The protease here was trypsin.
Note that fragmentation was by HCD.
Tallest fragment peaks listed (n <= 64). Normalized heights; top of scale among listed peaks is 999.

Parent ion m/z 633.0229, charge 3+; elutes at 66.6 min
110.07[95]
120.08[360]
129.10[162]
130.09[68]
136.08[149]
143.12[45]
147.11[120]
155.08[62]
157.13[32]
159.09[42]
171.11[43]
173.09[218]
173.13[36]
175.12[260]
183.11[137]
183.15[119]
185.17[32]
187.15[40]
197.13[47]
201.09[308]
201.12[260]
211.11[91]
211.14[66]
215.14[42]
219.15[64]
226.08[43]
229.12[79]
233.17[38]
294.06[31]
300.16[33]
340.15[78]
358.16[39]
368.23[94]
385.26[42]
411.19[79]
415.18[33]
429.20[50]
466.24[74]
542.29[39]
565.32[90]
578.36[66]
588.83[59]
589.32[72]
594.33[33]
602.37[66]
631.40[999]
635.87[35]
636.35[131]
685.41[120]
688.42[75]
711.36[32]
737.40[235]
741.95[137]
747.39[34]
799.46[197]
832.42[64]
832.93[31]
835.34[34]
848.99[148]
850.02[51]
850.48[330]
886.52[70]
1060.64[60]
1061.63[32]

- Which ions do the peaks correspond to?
  y1 at 175.12, y6 at 688.42, y8 at 886.52, y10^2 at 578.36, y11^2 at 635.87, y12^2 at 685.41, y13^2 at 741.95, y14^2 at 799.46, y15^2 at 848.99, b2 at 201.09, b3 at 300.16, b4 at 415.18, b14-17^2 at 747.39, a2 at 173.09, immonium F at 120.08

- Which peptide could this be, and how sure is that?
  1) AEVDIVDRLPTPFGLVR: firm, 99%

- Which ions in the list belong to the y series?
  y1, y6, y8, y10, y11, y12, y13, y14 and y15.

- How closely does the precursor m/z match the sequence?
  We calculate m/z 633.0229, so the error is 0.0 ppm.

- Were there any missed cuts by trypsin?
  1, located after R8.